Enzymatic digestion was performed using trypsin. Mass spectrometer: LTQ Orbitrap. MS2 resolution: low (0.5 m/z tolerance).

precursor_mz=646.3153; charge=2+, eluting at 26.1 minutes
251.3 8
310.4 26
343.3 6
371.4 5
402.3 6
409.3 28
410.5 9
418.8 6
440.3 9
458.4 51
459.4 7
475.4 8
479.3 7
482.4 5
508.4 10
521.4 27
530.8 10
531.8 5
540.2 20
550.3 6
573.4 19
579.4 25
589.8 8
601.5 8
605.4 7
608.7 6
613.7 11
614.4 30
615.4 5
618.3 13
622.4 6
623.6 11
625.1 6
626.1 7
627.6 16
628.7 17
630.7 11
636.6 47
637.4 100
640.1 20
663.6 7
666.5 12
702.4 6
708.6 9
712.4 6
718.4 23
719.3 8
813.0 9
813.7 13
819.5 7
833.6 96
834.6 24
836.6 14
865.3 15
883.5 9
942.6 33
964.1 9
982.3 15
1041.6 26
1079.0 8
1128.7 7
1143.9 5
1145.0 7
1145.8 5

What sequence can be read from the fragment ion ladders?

Precursor neutral mass is 1290.616 Da (m/z 646.3153, charge state 2+).

Start at 19.018 (water plus a proton) and follow the y series from the C-terminus:
y2 310.4: +291.4 = possibly C(+57.02) + M, or K/Q + Y (order not shown)
y3 409.3: +98.9 = V
y4 508.4: +99.1 = V
y5 579.4: +71.0 = A
y6 666.5: +87.1 = S
y7 813.7: +147.2 = maybe F, or M(+15.99)
y8 942.6: +128.9 = E
y9 1041.6: +99.0 = V
y10 1128.7: +87.1 = S
Delta mass, final y ion to intact peptide (MH+): 162.9 = Y

In the b series, reading runs from the N-terminus and begins at a proton (1.007):
b2 251.3: +250.3 = possibly H + L/I, or S + Y (order not shown)
b4 479.3: +228.0 = possibly D + L/I, or E + V, or M + P, or N + N (order not shown)
b(n) 883.5: +404.2 = unidentified residues
b(n) 982.3: +98.8 = V
b(n) 1145.8: +163.5 = Y
MH+ - H2O - last b ion: 127.8 = K/Q

These singly charged ions give only part of the sequence: YSVE<147.2>SAVVY(K/Q).

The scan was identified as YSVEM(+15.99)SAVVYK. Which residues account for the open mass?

The gap of 147.2 is M(+15.99), calculated 147.035.
Calculated mass 1290.617 Da; observed 1290.616 Da.

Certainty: 0.99
Peak labels:
- 310.4: y_2
- 409.3: y_3
- 508.4: y_4
- 579.4: y_5
- 666.5: y_6
- 813.7: y_7
- 942.6: y_8
- 1041.6: y_9
- 521.4: y_9++
- 1128.7: y_10
- 251.3: b_2
- 479.3: b_4
- 883.5: b_8
- 982.3: b_9
- 1145.8: b_10
- 865.3: b_8-H2O
- 637.4: precursor-H2O++
- 410.5: y_3 isotope